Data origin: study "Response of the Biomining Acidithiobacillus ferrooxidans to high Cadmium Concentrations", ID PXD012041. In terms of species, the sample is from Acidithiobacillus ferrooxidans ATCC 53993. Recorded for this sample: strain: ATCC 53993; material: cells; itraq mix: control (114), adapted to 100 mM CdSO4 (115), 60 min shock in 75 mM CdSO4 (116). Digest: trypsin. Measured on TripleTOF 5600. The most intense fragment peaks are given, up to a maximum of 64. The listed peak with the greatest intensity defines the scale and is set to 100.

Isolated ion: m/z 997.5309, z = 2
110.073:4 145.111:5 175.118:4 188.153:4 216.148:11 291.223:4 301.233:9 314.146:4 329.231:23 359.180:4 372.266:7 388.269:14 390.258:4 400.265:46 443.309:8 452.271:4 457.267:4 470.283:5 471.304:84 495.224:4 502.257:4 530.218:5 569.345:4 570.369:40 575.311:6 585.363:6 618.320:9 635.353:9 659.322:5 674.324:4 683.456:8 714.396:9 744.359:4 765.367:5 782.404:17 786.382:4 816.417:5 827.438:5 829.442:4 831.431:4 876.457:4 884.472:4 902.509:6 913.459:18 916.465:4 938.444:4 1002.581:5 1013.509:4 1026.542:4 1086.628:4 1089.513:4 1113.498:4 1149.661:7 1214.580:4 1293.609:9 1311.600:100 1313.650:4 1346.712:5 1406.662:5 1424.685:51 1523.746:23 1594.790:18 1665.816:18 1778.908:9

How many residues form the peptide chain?
A total of 17 residues.

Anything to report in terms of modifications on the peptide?
Yes, record an iTRAQ 4-plex tag on the N-terminus.

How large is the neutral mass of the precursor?
(m/z − 1.00728) × 2 = 1993.047 Da.

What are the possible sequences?
(itraq4)-AIAAVLPTDSEFPYSLR
How sure: firm, 99%

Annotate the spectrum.
y1 (175.118); y5 (635.353); y6 (782.404); y9 (1113.498); y10 (1214.580); y11 (1311.600); y12 (1424.685); y13 (1523.746); y14 (1594.790); y15 (1665.816); y16 (1778.908); b1 (216.148); b2 (329.231); b3 (400.265); b4 (471.304); b5 (570.369); b6 (683.456); y5-NH3 (618.320); y11-H2O (1293.609); y12-H2O (1406.662); a1 (188.153); a2 (301.233); a3 (372.266); a4 (443.309); int(FPYS) (495.224)